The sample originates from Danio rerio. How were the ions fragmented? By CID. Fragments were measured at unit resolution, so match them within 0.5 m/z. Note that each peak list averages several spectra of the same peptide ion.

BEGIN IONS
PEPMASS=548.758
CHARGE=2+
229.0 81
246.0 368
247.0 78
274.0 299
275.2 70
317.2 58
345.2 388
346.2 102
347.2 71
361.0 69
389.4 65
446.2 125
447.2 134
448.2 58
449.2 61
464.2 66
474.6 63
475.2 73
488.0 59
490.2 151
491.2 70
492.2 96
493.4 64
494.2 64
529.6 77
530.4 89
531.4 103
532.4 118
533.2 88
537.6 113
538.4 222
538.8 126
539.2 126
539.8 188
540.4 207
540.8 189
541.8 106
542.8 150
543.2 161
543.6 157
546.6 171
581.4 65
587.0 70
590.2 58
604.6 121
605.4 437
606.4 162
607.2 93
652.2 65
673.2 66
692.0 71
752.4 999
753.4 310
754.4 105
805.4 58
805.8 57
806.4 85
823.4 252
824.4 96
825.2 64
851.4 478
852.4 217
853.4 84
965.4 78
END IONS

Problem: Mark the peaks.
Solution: 229.0: b2-NH3+ | 246.0: b2+ | 274.0: y2+ | 317.2: a3+ | 345.2: b3+ | 389.4: y3+ | 464.2: a4+ | 475.2: b4-NH3+ | 490.2: y4+ | 492.2: b4+ | 539.8: parent-H2O++ | 590.2: b5-NH3+ | 605.4: y5+ | 606.4: y5+ iso1 | 752.4: y6+ | 753.4: y6+ iso1 | 805.4: b7-H2O+ | 806.4: b7-NH3+ | 823.4: b7+ | 824.4: b7+ iso1 | 851.4: y7+ | 852.4: y7+ iso1 | 965.4: y8+

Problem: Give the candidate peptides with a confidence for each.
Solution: MNVFDTDVR
Probability correct: 99%

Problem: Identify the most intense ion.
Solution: Ion: y6+. m/z: 752.4. Corresponds to the last 6 residues (FDTDVR), charge 1+.

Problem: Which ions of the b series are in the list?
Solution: b2, b3, b4 and b7.